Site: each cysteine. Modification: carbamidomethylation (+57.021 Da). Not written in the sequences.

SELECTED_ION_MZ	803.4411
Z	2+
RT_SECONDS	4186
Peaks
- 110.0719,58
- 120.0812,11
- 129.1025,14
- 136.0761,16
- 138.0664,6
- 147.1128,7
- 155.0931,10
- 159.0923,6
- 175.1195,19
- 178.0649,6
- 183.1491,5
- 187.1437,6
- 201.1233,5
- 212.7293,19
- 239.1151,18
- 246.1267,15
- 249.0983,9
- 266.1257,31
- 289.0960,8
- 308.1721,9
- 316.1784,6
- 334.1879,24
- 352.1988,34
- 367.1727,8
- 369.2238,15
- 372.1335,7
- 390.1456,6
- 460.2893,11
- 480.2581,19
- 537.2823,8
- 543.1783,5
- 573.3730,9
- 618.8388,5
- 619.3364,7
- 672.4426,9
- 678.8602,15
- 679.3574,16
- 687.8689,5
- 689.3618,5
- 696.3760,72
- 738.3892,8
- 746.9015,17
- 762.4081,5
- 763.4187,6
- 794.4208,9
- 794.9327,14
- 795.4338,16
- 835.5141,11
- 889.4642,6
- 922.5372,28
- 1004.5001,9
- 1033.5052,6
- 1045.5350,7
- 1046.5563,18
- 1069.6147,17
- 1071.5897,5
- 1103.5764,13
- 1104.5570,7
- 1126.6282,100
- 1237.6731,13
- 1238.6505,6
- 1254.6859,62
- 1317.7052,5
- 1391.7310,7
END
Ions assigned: 175.1195 -> y1 +R, 460.2893 -> y4 +SVV, 573.3730 -> y5 +L, 672.4426 -> y6 +V, 922.5372 -> y8 +SY, 1069.6147 -> y9 +F, 1126.6282 -> y10 +G, 1254.6859 -> y11 +Q, 696.3760 -> y12++ +H, 746.9015 -> y13++ +T, 352.1988 -> b3 +ITH, 480.2581 -> b4 +Q, 537.2823 -> b5 +G, 1033.5052 -> b9, 618.8388 -> y11-H2O++, 619.3364 -> y11-NH3++, 687.8689 -> y12-NH3++, 738.3892 -> y13-NH3++, 334.1879 -> b3-H2O, 187.1437 -> a2, 794.9327 -> precursor-NH3++, 201.1233 -> int LS, 239.1151 -> int TH, 266.1257 -> int HQ, 367.1727 -> int THQ, 110.0719 -> Imm-H, 120.0812 -> Imm-F, 136.0761 -> Imm-Y, 795.4338 -> precursor-NH3++ iso1
Peptide: ITHQGFSYVLSVVR (very strong)
Modified residues: none; Formula: C74H116N20O20; Theoretical neutral mass: 1604.8675 Da; Mass error: +0.1 ppm; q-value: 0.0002

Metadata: Species sampled: Danio rerio. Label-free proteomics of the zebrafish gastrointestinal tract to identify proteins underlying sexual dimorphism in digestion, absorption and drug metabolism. The sample: material: gastrointestinal tract. Proteins were subjected to digestion with trypsin. Mass spectrometer: Q Exactive HF. Fragmentation method: HCD.